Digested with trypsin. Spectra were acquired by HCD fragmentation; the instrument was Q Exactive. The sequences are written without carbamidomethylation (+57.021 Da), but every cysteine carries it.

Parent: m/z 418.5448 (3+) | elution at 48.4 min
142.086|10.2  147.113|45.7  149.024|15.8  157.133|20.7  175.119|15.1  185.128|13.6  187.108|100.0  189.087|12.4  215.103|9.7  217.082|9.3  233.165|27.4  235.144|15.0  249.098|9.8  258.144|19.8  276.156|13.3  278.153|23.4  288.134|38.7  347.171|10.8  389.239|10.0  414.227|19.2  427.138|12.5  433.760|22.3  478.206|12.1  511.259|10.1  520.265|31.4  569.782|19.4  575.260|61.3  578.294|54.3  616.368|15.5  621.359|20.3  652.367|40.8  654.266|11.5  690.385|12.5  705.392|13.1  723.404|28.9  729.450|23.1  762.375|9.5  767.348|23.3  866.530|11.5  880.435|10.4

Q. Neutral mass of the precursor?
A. The m/z less the proton mass (1.00728), all multiplied by 3, is 1252.613 Da.

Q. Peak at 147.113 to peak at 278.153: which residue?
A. Gap: 131.040 | Match: methionine (M) | Residue mass: 131.040

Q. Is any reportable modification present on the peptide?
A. No, none.

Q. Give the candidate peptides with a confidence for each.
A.
#1 DVPDHAVLEMK [99%]

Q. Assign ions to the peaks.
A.
| m/z | ion |
|---|---|
| 147.11 | y(1) |
| 278.15 | y(2) |
| 690.39 | y(6) |
| 414.23 | y(7)++ |
| 520.27 | y(9)++ |
| 215.10 | b(2) |
| 511.26 | y(9)-H2O++ |
| 187.11 | a(2) |

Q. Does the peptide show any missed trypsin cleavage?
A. Missed cleavages: none.

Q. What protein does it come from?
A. Heteroous nuclear ribonucleoprotein U like 1 (HNRNPUL1, F6Q807), residues 553 to 563.

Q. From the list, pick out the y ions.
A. y1, y2, y6, y7 and y9.

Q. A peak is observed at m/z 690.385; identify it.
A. At m/z 690.385: y(6), corresponding to the last 6 residues (AVLEMK), charge 1+.